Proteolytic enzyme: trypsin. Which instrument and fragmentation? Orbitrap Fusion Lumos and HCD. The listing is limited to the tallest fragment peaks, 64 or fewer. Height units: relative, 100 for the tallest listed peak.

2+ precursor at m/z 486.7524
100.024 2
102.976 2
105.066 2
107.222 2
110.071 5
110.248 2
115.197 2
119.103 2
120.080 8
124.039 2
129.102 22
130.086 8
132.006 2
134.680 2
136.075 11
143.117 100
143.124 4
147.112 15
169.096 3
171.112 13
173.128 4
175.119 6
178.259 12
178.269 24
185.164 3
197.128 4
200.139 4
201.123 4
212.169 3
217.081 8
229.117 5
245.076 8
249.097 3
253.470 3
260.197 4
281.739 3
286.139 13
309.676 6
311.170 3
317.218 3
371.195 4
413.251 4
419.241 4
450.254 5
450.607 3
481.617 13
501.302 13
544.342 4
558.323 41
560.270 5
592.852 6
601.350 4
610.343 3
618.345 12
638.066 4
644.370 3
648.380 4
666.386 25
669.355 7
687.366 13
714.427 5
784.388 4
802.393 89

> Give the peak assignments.
129.102 -> y1-H2O, 130.086 -> y1-NH3, 143.117 -> a2, 147.112 -> y1, 171.112 -> b2, 201.123 -> int ID-CO, 217.081 -> int DE-CO, 229.117 -> int ID, 245.076 -> int DE, 260.197 -> y2, 286.139 -> b3, 317.218 -> y3, 501.302 -> y5, 558.323 -> y6, 669.355 -> y7-H2O, 687.366 -> y7, 784.388 -> y8-H2O, 802.393 -> y8

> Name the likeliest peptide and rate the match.
* GIDEGPSGLK, probability 99%

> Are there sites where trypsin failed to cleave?
There are none.

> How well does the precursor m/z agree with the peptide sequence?
The error is -2.2 ppm, given a calculated m/z of 486.7535.

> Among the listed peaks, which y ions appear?
y1, y2, y3, y5, y6, y7 and y8.

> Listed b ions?
b2 and b3.